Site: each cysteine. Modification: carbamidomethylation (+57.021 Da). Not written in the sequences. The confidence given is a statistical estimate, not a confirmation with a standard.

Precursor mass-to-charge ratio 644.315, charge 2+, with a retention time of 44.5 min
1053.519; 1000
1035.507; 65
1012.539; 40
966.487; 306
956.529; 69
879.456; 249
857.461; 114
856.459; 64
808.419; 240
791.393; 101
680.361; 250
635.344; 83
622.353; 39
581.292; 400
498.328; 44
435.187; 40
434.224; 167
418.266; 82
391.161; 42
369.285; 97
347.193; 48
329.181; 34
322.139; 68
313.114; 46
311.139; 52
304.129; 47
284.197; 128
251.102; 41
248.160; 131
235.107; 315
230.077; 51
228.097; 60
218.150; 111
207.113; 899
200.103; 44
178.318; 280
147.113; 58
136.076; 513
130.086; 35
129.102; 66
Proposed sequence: AYSSAQVFSEAK - 0.99
PTMs: none; Molecular formula: C57H86N14O20; Calculated monoisotopic mass: 1286.6143 Da; Share of listed intensity explained: 79%; Measured neutral mass: 1286.615 Da
Annotation:
1053.519; 1000 [y10]
1035.507; 65 [y10-H2O]
1012.539; 40 [?]
966.487; 306 [y9]
956.529; 69 [?]
879.456; 249 [y8]
857.461; 114 [?]
856.459; 64 [?]
808.419; 240 [y7]
791.393; 101 [y7-NH3]
680.361; 250 [y6]
635.344; 83 [?]
622.353; 39 [?]
581.292; 400 [y5]
498.328; 44 [?]
435.187; 40 [FSEA internal]
434.224; 167 [y4]
418.266; 82 [?]
391.161; 42 [b4-H2O]
369.285; 97 [?]
347.193; 48 [y3]
329.181; 34 [y3-H2O]
322.139; 68 [b3]
313.114; 46 [?]
311.139; 52 [?]
304.129; 47 [b3-H2O]
284.197; 128 [?]
251.102; 41 [YS internal]
248.160; 131 [?]
235.107; 315 [b2]
230.077; 51 [?]
228.097; 60 [?]
218.150; 111 [y2]
207.113; 899 [a2]
200.103; 44 [AQ internal]
178.318; 280 [?]
147.113; 58 [y1]
136.076; 513 [immonium Y]
130.086; 35 [y1-NH3]
129.102; 66 [y1-H2O]

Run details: The sample: organism: Homo sapiens; method: Orbitrap Fusion Lumos, trypsin digest, EThcD. The protease used was trypsin. Fragmentation: HCD.